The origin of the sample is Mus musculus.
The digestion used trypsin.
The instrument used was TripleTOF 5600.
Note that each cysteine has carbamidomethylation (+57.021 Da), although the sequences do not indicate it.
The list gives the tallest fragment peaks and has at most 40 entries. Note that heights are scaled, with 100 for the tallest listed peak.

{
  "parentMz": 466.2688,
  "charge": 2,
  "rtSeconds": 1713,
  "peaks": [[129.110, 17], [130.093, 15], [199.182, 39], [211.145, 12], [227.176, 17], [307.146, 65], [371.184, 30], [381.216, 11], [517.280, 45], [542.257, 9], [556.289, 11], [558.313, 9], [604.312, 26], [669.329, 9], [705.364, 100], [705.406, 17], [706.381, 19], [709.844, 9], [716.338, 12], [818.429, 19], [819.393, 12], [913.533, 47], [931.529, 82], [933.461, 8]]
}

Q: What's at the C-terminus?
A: Lysine (K)

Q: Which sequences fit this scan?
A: ILTSPLCK - 99%

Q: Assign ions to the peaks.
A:
  199.182 a2
  211.145 int(PL)
  227.176 b2
  307.146 y2
  517.280 y4
  604.312 y5
  705.364 y6
  931.529 precursor

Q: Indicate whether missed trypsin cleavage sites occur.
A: None.

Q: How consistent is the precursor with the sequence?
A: The computed m/z is 466.2677; the error is therefore +2.4 ppm.

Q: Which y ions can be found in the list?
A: y2, y4, y5 and y6.

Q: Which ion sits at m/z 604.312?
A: The ion y5 gives the peak at m/z 604.312; it corresponds to the last 5 residues (SPLCK), charge 1+.